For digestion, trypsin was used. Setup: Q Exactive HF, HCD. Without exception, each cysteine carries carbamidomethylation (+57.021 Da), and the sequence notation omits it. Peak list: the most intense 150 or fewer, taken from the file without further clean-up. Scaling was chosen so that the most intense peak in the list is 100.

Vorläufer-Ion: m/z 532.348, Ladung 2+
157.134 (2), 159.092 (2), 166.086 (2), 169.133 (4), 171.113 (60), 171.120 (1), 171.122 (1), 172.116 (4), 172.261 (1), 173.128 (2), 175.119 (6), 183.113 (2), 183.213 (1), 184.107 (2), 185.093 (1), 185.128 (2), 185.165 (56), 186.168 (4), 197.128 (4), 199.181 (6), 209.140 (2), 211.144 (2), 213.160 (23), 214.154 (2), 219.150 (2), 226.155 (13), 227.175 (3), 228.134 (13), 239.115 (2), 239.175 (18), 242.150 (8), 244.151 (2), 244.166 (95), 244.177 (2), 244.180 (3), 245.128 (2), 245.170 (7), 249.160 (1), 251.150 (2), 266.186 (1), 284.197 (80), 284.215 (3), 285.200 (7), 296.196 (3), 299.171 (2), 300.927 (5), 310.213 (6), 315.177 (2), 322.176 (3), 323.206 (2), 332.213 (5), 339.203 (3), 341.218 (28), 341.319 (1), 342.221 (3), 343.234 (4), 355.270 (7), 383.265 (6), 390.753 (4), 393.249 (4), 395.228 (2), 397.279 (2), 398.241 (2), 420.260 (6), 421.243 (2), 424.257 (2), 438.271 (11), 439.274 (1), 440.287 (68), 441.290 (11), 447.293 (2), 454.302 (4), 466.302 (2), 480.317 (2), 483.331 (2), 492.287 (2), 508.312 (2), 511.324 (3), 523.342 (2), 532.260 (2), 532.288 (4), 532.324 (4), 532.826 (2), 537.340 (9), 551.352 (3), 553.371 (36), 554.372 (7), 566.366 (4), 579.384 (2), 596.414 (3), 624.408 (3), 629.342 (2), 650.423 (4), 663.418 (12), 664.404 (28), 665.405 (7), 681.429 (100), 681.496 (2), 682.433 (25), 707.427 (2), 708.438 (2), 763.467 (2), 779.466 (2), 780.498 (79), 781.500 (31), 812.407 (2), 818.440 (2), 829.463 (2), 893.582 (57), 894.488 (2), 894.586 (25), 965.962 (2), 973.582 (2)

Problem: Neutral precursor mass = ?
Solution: Multiplying (m/z − 1.00728) by 2 gives a neutral mass of 1062.681 Da.

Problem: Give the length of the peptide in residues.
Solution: 10 residues.

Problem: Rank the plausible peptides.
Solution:
1) GILVQLPVPK, secure, 99%

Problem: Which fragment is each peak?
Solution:
| m/z | ion |
|---|---|
| 169.133 | int PV-CO |
| 171.113 | b2 |
| 172.116 | b2 isotope |
| 185.165 | int LV-CO |
| 186.168 | int LV-CO isotope |
| 197.128 | int PV |
| 199.181 | int IL-CO |
| 211.144 | int LP |
| 213.160 | int LV |
| 214.154 | int QL-CO |
| 226.155 | y2-H2O |
| 227.175 | int IL |
| 228.134 | int VQ |
| 242.150 | int QL |
| 244.166 | y2 |
| 266.186 | b3-H2O |
| 284.197 | b3 |
| 285.200 | b3 isotope |
| 310.213 | int LPV |
| 339.203 | int QLP |
| 341.218 | y6++ |
| 343.234 | y3 |
| 355.270 | a4 |
| 383.265 | b4 |
| 390.753 | y7++ |
| 438.271 | int VQLP |
| 439.274 | int VQLP isotope |
| 440.287 | y4 |
| 441.290 | y4 isotope |
| 447.293 | y8++ |
| 454.302 | int ILVQ |
| 483.331 | a5 |
| 511.324 | b5 |
| 523.342 | precursor-H2O++ |
| 553.371 | y5 |
| 554.372 | y5 isotope |
| 596.414 | a6 |
| 624.408 | b6 |
| 664.404 | y6-NH3 |
| 665.405 | y6-NH3 isotope |
| 681.429 | y6 |
| 682.433 | y6 isotope |
| 763.467 | y7-NH3 |
| 780.498 | y7 |
| 781.500 | y7 isotope |
| 893.582 | y8 |
| 894.586 | y8 isotope |